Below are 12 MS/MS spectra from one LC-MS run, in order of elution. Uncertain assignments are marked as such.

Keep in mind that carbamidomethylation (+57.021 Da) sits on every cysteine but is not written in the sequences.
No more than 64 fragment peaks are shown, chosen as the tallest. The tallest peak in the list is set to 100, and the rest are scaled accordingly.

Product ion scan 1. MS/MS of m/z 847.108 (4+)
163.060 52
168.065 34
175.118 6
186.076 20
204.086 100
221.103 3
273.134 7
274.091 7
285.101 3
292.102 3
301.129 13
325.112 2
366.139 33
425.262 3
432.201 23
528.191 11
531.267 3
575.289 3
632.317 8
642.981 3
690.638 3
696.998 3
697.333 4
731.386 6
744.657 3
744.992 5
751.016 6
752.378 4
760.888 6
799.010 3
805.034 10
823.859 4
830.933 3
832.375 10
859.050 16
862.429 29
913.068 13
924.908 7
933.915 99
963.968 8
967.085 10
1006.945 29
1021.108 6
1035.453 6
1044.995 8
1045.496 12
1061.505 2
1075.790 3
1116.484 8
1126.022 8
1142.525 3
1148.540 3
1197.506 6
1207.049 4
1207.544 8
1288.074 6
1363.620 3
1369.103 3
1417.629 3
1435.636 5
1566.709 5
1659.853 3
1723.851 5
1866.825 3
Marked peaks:
168.065  HexNAc-2H2O oxonium
175.118  y1
186.076  HexNAc-H2O oxonium
204.086  HexNAc oxonium
221.103  b2-64
285.101  b2
366.139  HexHexNAc oxonium
425.262  y3
528.191  Hex2HexNAc oxonium
575.289  Y1^3
642.981  Y2^3
696.998  Y3^3
697.333  Y3^3+i
751.016  Y4^3
760.888  Y0^2
805.034  Y5^3
862.429  Y1^2
963.968  Y2^2
1044.995  Y3^2
1045.496  Y3^2+i
1126.022  Y4^2
1207.049  Y5^2
1207.544  Y5^2+i
1723.851  Y1
Hits:
1. M[Oxidation]HLNGSNVQVLHR plus an N-glycan near 1865 Da; its composition is open (90%)

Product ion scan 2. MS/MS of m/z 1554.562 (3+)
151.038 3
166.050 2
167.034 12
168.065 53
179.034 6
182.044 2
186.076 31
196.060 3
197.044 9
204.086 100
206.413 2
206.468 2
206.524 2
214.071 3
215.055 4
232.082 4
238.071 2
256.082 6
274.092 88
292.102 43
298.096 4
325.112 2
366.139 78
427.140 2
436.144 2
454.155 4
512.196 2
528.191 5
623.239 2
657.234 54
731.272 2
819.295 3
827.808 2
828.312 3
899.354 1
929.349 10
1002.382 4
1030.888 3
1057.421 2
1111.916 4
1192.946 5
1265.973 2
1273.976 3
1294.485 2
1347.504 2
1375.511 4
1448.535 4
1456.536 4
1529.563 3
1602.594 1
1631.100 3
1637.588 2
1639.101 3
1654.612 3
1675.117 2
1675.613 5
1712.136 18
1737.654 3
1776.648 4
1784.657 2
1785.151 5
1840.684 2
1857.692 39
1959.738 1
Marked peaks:
168.065  HexNAc-2H2O oxonium
186.076  HexNAc-H2O oxonium
204.086  HexNAc oxonium
214.071  b3^2
274.092  NeuAc-H2O oxonium
292.102  NeuAc oxonium
298.096  b2
366.139  HexHexNAc oxonium
427.140  b3
512.196  HexHexNAcFuc oxonium
528.191  Hex2HexNAc oxonium
623.239  y5
657.234  HexHexNAcNeuAc oxonium
827.808  Y0^2
828.312  Y0^2+i
899.354  y7
929.349  Y1^2
1002.382  Y1+Fuc^2
1030.888  Y2^2
1057.421  y9
1111.916  Y3^2
1192.946  Y4^2
1273.976  Y5^2
1654.612  Y0
1857.692  Y1
Hits:
1. CHEGN[Glycan:HexNAc5Hex6Fuc1NeuAc3]GTFECGACR (90%)
Molecular formula: C178H281N31O107S3; Bond coverage: 5 of 13

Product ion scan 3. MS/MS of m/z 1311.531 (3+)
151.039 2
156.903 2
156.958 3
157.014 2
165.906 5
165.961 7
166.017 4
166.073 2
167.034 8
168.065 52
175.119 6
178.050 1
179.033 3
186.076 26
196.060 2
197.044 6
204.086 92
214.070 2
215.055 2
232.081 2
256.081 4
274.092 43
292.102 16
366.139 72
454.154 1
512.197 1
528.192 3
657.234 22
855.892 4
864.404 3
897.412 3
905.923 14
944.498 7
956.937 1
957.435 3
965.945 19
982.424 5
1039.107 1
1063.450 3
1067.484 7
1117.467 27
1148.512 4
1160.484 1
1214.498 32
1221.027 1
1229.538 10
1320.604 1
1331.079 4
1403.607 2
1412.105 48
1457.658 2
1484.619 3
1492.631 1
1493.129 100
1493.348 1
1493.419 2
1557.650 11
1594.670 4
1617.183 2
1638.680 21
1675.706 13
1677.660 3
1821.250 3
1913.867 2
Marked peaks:
168.065  HexNAc-2H2O oxonium
175.119  y1
186.076  HexNAc-H2O oxonium
204.086  HexNAc oxonium
274.092  NeuAc-H2O oxonium
292.102  NeuAc oxonium
366.139  HexHexNAc oxonium
512.197  b8-18^2
528.192  Hex2HexNAc oxonium
657.234  HexHexNAcNeuAc oxonium
864.404  Y0^2
944.498  y8
965.945  Y1^2
1067.484  Y2^2
1148.512  Y3^2
1229.538  Y4^2
1320.604  y11
1457.658  y12
Hits:
1. RNHSCEPCQTLAVR with an N-glycan of about 2205 Da, composition not settled (90%)

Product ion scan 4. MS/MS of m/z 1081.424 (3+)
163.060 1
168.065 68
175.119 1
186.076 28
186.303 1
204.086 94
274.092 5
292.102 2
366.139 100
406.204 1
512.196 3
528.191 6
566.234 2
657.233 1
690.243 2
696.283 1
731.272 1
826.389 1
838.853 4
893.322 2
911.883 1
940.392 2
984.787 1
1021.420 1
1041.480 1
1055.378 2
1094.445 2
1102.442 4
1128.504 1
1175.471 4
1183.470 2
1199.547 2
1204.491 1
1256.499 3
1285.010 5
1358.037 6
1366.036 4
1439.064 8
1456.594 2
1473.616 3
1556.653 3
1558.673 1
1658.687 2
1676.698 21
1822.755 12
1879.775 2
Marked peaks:
168.065  HexNAc-2H2O oxonium
175.119  y1
186.076  HexNAc-H2O oxonium
204.086  HexNAc oxonium
366.139  HexHexNAc oxonium
406.204  y4
512.196  HexHexNAcFuc oxonium
528.191  Hex2HexNAc oxonium
566.234  y5
826.389  y7
838.853  Y1^2
911.883  Y1+Fuc^2
940.392  Y2^2
1021.420  Y3^2
1041.480  y9
1102.442  Y4^2
1128.504  y10
1183.470  Y5^2
1199.547  y11
1473.616  Y0
1676.698  Y1
1822.755  Y1+Fuc
1879.775  Y2
Hits:
1. CNASSQFLCSSGR with an N-glycan of about 1769 Da, composition not settled (90%)

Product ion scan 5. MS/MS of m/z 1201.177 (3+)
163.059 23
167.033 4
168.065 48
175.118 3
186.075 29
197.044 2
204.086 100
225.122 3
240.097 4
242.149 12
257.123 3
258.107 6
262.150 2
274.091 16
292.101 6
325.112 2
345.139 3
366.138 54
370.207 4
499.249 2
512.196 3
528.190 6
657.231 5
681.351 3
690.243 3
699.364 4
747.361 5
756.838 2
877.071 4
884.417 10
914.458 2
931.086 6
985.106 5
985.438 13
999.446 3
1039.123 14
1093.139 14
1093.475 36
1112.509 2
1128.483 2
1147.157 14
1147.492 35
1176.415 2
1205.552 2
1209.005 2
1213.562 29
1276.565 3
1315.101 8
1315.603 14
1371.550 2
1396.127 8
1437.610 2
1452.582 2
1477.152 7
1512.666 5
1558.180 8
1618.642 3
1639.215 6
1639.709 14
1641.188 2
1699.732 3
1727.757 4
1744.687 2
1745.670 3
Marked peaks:
168.065  HexNAc-2H2O oxonium
175.118  y1
186.075  HexNAc-H2O oxonium
204.086  HexNAc oxonium
225.122  b2-17
240.097  internal QE-18
242.149  b2
257.123  internal QQ
258.107  internal QE
262.150  y2
345.139  internal QES
366.138  HexHexNAc oxonium
370.207  b3
499.249  b4
528.190  Hex2HexNAc oxonium
699.364  b6
877.071  Y2^3
914.458  b9
931.086  Y3^3
985.106  Y4^3
985.438  Y4^3+i
1039.123  Y5^3
1213.562  Y1^2
1315.101  Y2^2
1315.603  Y2^2+i
1396.127  Y3^2
1477.152  Y4^2
1558.180  Y5^2
Hits:
1. IQQESLGSAPLMGDDHPNASR, glycosylated (about 1378 Da of glycan, composition uncertain) (90%)

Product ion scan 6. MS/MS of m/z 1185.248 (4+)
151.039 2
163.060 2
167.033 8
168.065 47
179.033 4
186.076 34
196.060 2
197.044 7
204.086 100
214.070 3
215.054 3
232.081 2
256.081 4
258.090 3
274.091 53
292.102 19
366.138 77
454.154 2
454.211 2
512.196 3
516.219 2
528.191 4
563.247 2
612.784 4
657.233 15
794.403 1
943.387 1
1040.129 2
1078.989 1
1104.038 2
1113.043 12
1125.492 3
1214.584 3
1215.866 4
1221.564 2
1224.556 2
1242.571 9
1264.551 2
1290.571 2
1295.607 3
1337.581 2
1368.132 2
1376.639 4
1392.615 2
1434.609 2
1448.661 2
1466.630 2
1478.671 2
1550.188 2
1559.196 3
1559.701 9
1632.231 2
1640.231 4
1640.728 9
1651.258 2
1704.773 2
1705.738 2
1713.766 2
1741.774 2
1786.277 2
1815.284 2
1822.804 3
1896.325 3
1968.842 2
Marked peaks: none made
Hits: no peptide assigned

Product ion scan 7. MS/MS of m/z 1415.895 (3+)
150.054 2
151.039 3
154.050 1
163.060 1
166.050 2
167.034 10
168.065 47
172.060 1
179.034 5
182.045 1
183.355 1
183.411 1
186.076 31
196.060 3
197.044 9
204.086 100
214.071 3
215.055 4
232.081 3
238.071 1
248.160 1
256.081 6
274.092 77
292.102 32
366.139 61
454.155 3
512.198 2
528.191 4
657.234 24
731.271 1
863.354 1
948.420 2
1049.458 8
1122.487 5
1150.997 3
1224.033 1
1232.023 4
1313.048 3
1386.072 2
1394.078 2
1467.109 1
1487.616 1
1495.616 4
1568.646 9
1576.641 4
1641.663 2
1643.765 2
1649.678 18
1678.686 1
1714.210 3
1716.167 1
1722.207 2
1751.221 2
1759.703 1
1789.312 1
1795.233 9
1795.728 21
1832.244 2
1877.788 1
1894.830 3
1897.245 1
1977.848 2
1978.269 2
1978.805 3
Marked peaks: none made
Hits: none found

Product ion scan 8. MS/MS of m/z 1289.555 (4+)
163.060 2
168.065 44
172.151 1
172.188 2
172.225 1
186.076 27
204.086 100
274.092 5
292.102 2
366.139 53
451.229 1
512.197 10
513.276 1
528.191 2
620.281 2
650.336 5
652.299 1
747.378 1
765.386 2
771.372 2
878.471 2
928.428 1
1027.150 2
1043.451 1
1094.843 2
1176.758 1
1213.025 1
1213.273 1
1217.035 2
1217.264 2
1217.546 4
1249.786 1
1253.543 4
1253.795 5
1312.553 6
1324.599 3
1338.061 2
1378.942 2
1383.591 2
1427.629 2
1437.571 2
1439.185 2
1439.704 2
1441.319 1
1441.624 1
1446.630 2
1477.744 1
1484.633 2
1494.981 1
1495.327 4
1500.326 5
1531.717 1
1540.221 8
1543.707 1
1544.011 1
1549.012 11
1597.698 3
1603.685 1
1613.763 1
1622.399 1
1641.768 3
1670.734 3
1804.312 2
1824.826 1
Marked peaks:
168.065  HexNAc-2H2O oxonium
186.076  HexNAc-H2O oxonium
204.086  HexNAc oxonium
274.092  NeuAc-H2O oxonium
292.102  NeuAc oxonium
366.139  HexHexNAc oxonium
451.229  b4
513.276  y5
528.191  Hex2HexNAc oxonium
650.336  y6
652.299  b7
765.386  b8
771.372  y21^3
878.471  b9
928.428  y8
1027.150  Y1^3
1043.451  y9
1094.843  Y2^3
1312.553  y12
1383.591  y13
1484.633  y14
1540.221  Y1^2
1641.768  Y2^2
1670.734  y15
Hits:
1. AEIHGGSLINLTWTAPGDDYDHGTAHK, glycosylated (about 2279 Da of glycan, composition uncertain) (90%)

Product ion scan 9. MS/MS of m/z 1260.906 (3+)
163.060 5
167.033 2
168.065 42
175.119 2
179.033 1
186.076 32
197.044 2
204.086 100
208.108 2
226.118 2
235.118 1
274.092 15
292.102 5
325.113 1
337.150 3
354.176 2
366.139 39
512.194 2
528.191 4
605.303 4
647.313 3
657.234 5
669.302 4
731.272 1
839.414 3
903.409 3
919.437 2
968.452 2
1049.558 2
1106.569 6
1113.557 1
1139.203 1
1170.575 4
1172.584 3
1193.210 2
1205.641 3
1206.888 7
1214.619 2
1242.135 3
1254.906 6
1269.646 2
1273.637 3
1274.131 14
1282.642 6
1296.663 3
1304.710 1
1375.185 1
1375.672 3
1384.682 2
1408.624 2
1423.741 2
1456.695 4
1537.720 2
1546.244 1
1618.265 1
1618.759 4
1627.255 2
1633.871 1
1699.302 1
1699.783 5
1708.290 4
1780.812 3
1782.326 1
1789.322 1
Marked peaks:
168.065  HexNAc-2H2O oxonium
175.119  y1
186.076  HexNAc-H2O oxonium
204.086  HexNAc oxonium
208.108  b2-18
226.118  b2
235.118  internal PH
337.150  b3-17
354.176  b3
366.139  HexHexNAc oxonium
528.191  Hex2HexNAc oxonium
605.303  y5-64
647.313  b6-17
669.302  y5
839.414  y7-64
903.409  y7
1049.558  y9-64
1106.569  y10-64
1113.557  y9
1170.575  y10
1205.641  y11-64
1269.646  y11
1282.642  Y1^2
1304.710  y12-64
1546.244  Y4^2
1627.255  Y5^2
1633.871  y15-64
Hits:
1. QPQPNVSELVVGPLPHPSYM[Oxidation]R plus an N-glycan near 1420 Da; its composition is open (90%)

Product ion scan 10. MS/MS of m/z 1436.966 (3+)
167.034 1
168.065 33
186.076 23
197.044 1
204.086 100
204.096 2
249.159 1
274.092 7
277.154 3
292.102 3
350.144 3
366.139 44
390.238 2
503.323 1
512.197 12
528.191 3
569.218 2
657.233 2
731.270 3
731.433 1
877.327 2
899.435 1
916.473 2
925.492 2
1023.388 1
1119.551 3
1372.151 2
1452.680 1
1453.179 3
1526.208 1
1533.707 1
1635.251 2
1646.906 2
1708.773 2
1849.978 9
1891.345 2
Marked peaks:
168.065  HexNAc-2H2O oxonium
186.076  HexNAc-H2O oxonium
204.086  HexNAc oxonium
249.159  a2
277.154  b2
366.139  HexHexNAc oxonium
390.238  b3
503.323  b4
512.197  HexHexNAcFuc oxonium
528.191  Hex2HexNAc oxonium
731.433  b6
916.473  y9
925.492  Y1^2
1646.906  Y0
1849.978  Y1
Hits:
1. YIIILDPAISGNETK with an N-glycan of about 2661 Da, composition not settled, taking the precursor as the M+1 isotope peak (90%)

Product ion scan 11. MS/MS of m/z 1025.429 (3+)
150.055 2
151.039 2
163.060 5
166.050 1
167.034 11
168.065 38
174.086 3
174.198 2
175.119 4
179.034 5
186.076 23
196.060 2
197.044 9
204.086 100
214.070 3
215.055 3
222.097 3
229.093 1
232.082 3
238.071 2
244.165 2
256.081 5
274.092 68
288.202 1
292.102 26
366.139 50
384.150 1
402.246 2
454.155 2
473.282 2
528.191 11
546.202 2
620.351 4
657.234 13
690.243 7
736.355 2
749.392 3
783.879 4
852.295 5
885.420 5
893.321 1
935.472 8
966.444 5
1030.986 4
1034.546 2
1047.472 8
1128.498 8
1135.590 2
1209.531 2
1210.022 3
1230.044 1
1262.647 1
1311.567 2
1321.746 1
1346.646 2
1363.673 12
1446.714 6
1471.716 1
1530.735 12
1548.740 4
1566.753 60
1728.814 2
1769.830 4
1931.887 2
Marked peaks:
168.065  HexNAc-2H2O oxonium
175.119  y1
186.076  HexNAc-H2O oxonium
204.086  HexNAc oxonium
229.093  b2
274.092  NeuAc-H2O oxonium
288.202  y2
292.102  NeuAc oxonium
366.139  HexHexNAc oxonium
402.246  y3
473.282  y4
528.191  Hex2HexNAc oxonium
620.351  y5
657.234  HexHexNAcNeuAc oxonium
749.392  y6
783.879  Y1^2
885.420  Y2^2
935.472  y7
966.444  Y3^2
1034.546  y8
1047.472  Y4^2
1128.498  Y5^2
1135.590  y9
1363.673  Y0
1566.753  Y1
1769.830  Y2
1931.887  Y3
Hits:
1. N[Glycan:HexNAc3Hex5NeuAc1]NTVWEFANIR (90%)
Molecular formula: C126H196N22O66; Bond coverage: 9 of 10

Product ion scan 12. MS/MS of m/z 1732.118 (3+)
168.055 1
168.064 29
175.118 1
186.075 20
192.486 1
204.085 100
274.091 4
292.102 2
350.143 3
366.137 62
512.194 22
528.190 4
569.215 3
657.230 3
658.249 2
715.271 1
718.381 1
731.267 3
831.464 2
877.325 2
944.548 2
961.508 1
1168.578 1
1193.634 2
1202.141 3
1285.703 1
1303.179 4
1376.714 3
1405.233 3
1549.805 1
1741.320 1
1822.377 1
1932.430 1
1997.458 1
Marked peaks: none made
Hits: no confident match

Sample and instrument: Proteolysis was carried out with trypsin. Fragmented by HCD.